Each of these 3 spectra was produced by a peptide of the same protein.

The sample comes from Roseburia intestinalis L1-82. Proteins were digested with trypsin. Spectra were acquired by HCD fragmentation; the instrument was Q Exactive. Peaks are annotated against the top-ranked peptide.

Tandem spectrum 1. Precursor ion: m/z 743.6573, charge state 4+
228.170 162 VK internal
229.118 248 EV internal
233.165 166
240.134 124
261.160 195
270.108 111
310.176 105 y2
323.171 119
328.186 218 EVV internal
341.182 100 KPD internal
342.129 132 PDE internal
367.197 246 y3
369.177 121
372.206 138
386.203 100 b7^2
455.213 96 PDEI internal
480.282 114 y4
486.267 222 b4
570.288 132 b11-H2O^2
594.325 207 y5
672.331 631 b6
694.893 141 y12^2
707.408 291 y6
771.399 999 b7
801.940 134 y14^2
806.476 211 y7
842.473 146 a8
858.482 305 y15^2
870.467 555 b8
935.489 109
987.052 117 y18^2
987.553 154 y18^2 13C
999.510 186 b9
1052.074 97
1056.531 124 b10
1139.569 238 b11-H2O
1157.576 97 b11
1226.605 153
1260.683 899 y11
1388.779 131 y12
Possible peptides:
- TIRN(+0.98)GEVVEGTVIDVKPDEIVLNIGYK (prob. 95%)

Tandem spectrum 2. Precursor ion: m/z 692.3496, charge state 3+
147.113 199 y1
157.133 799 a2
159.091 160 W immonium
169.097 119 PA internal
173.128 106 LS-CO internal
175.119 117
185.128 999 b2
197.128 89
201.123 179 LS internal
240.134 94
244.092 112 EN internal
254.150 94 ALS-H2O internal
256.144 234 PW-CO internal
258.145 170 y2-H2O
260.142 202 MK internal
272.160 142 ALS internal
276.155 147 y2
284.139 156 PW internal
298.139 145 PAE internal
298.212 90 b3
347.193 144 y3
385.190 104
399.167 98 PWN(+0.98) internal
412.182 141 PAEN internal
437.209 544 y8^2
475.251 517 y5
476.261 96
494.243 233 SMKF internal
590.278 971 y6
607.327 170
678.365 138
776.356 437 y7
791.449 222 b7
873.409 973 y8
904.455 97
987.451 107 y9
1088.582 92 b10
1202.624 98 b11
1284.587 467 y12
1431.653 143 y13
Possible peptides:
- IALSMKFPAENPWN(+0.98)GAAEK (prob. 99%)

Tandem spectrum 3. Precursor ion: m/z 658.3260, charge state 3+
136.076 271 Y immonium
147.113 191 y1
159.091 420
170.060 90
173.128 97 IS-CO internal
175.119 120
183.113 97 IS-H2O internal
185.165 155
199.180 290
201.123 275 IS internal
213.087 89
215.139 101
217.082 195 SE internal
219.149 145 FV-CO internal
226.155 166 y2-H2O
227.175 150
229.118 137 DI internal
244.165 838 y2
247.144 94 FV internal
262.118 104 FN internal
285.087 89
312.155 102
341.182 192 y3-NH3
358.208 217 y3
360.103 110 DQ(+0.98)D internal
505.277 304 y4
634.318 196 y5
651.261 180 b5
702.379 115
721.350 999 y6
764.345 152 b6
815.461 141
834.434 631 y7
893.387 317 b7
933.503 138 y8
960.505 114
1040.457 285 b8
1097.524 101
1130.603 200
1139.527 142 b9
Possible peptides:
- YKDQ(+0.98)DIEFVISEFNPK (prob. 95%)

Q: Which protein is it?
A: 30S ribosomal protein S1 (rps1, C7GDH9).

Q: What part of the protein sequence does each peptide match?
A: TIRNGEVVEGTVIDVKPDEIVLNIGYK (16-42), YKDQDIEFVISEFNPK (149-164), IALSMKFPAENPWNGAAEK (255-273).

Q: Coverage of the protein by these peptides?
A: Coverage = 62/374 residues = 17%.